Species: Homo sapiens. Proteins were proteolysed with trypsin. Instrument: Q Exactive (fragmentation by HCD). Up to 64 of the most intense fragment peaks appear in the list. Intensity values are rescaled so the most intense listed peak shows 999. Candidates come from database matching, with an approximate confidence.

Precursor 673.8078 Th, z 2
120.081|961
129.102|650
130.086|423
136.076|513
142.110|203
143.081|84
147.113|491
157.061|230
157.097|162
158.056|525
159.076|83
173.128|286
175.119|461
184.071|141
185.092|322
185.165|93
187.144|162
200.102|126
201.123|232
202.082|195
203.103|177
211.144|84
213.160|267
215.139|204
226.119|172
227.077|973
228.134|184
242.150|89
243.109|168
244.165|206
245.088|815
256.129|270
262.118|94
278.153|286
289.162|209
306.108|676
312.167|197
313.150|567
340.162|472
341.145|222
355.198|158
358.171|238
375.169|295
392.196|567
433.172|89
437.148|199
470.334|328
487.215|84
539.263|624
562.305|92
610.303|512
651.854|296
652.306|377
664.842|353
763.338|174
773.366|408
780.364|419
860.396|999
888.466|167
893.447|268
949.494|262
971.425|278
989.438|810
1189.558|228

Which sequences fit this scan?
[Carbamyl]-NSLESYAFNMK [good]

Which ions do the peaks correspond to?
120.081 Imm-F, 129.102 y1-H2O, 130.086 y1-NH3, 136.076 Imm-Y, 147.113 y1, 158.056 b1, 173.128 int. SL-CO, 201.123 int. SL, 227.077 b2-H2O, 245.088 b2, 262.118 int. FN, 278.153 y2, 340.162 b3-H2O, 341.145 b3-NH3, 358.171 b3, 375.169 y3-NH3, 392.196 y3, 487.215 b4, 539.263 y4, 610.303 y5, 773.366 y6, 860.396 y7, 971.425 y8-H2O, 989.438 y8, 1189.558 y10

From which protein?
Heat shock cognate 71 kDa protein (HSPA8, P11142), residues 540 to 550.

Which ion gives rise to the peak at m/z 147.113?
What appears at m/z 147.113 is y1, namely the last residue (K), charge 1+.